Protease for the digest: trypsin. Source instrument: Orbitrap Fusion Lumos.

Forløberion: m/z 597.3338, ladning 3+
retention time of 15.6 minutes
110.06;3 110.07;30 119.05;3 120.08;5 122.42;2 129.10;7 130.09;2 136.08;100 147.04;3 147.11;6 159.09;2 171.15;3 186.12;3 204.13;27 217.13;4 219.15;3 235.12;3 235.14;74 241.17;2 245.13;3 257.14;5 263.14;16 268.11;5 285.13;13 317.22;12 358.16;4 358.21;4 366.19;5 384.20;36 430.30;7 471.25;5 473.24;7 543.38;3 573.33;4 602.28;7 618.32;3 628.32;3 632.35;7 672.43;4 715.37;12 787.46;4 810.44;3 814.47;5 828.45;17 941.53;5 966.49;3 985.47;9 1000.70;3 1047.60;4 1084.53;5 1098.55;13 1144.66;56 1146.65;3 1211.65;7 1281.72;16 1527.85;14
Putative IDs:
1. YVVFHPFLDEILIGK, 0.99
Formula: C89H132N18O21
Calculated monoisotopic mass: 1788.9814 Da
Precursor error: -1.0 ppm
Explained intensity: 81%
Neutral mass: 1788.980 Da
Residues the ladder does not order: Y1-V2, V3-F4, F7-L8
Peak labels: 110.07 -> Imm-H, 120.08 -> Imm-F, 129.10 -> y1-H2O, 130.09 -> y1-NH3, 136.08 -> Imm-Y, 147.11 -> y1, 186.12 -> y2-H2O, 204.13 -> y2, 235.12 -> int. HP, 235.14 -> a2, 245.13 -> b2-H2O, 257.14 -> int. FH-CO, 263.14 -> b2, 285.13 -> int. FH, 317.22 -> y3, 358.16 -> int. LDE, 384.20 -> int. VFH, 430.30 -> y4, 471.25 -> int. LDEI, 473.24 -> int. PFLD, 543.38 -> y5, 602.28 -> int. PFLDE, 628.32 -> b5-H2O, 632.35 -> y11-H2O 2+, 672.43 -> y6, 715.37 -> int. PFLDEI, 787.46 -> y7, 1047.60 -> y9, 1144.66 -> y10, 1281.72 -> y11, 1527.85 -> y13